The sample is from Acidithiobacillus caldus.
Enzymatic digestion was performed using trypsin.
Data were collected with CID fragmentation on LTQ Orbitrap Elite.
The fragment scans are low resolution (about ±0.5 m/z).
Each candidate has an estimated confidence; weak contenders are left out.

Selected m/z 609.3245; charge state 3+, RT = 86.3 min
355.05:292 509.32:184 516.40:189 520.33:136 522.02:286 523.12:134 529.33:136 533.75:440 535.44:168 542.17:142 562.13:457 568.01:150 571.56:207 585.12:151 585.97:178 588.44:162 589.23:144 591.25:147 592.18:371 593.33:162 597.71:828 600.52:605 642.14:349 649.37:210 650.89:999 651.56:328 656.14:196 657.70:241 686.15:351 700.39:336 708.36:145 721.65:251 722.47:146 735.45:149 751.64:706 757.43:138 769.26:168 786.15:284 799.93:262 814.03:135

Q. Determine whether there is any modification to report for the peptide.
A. None.

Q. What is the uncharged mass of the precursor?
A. 1824.952 Da; that is (m/z − 1.00728) times 3.

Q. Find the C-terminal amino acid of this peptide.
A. Arginine (R).

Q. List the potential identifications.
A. AALEAAEQERLQAAQAR - 99%

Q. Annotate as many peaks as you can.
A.
mz,ion
516.40,y5
757.43,y7
522.02,y9^2
686.15,y12^2
721.65,y13^2
786.15,y14^2
562.13,y15^3
535.44,b10^2
592.18,b11^2
509.32,b6-H2O
585.97,y10^2 or y16^3
656.14,b12^2 or b7

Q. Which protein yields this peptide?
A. Large ribosomal subunit protein bL9 (rplI, A0A1E7YY28), residues 52 to 68.